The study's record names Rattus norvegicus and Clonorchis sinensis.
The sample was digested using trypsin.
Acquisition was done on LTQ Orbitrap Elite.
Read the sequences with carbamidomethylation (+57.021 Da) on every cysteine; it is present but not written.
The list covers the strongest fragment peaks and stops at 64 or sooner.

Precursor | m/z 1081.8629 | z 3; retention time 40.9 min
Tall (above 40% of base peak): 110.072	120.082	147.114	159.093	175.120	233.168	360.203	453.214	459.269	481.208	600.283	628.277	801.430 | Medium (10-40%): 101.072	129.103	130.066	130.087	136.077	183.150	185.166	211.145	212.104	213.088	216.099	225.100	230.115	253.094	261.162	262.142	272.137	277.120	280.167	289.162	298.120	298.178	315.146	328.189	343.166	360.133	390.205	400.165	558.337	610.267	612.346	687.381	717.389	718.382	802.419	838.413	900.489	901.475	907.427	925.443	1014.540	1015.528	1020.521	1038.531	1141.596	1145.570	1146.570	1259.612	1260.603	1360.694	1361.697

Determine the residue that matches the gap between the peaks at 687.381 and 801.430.
Peak-to-peak difference 114.049; matches asparagine (N), residue mass 114.043.

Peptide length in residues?
29 residues long.

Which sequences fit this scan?
LDDHFPLSIWQTGSGTQTNMNVNEVVANR, probability 0.99

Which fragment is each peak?
immonium Q 101.072, immonium H 110.072, immonium F 120.082, immonium W 159.093, y1 175.120, internal PL-CO 183.150, internal PL 211.145, internal QT-H2O 212.104, internal TN 216.099, internal DH-CO 225.100, internal QT 230.115, internal DH 253.094, y2-NH3 272.137, internal PLS-H2O 280.167, y2 289.162, internal PLS 298.178, internal WQ 315.146, internal EVV 328.189, internal NMN 360.133, y3 360.203, internal DHF 400.165, a4 453.214, y4 459.269, b4 481.208, y5 558.337, a5 600.283, b5-H2O 610.267, b5 628.277, y6 687.381, y7 801.430, b7 838.413, y8 900.489, b8-H2O 907.427, b8 925.443, y9 1014.540, b9-H2O 1020.521, b9 1038.531, y10 1145.570, y10 iso1 1146.570, y11 1259.612